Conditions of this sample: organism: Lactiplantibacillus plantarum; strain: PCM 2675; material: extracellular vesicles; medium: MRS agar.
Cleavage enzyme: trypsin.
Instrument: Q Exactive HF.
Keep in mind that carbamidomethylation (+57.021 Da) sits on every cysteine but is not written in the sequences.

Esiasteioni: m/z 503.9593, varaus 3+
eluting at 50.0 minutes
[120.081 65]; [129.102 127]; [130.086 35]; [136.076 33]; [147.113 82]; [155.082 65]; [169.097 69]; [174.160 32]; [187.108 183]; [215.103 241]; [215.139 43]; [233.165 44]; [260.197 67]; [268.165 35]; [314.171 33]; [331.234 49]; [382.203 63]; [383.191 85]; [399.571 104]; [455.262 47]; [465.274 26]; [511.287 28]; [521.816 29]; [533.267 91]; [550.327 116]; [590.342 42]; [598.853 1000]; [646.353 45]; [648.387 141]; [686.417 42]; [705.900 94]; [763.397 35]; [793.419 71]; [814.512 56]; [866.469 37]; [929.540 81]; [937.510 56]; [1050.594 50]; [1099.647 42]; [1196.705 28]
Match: VDVPGIDKQNIALK
Confidence in the match: confident
Mods: none | Molecular formula: C67H116N18O21 | Theoretical neutral mass: 1508.8562 Da | Error: -0.1 ppm | Bond coverage: 11 of 13
Assignments:
- y11++, 598.853
- b2, 215.103
- a2, 187.108
- y12++, 648.387
- y1-H2O, 129.102
- y10++, 550.327
- y11+++, 399.571
- y13++, 705.900
- int PGID, 383.191
- y1, 147.113
- y8, 929.540
- y2, 260.197
- int PG, 155.082
- y7, 814.512
- y3, 331.234
- y11-NH3++, 590.342
- y6, 686.417
- y10, 1099.647
- int PGI, 268.165
- y1-NH3, 130.086
- b3, 314.171
- y9++, 521.816
- int PGIDK, 511.287
- y11, 1196.705
- y8++, 465.274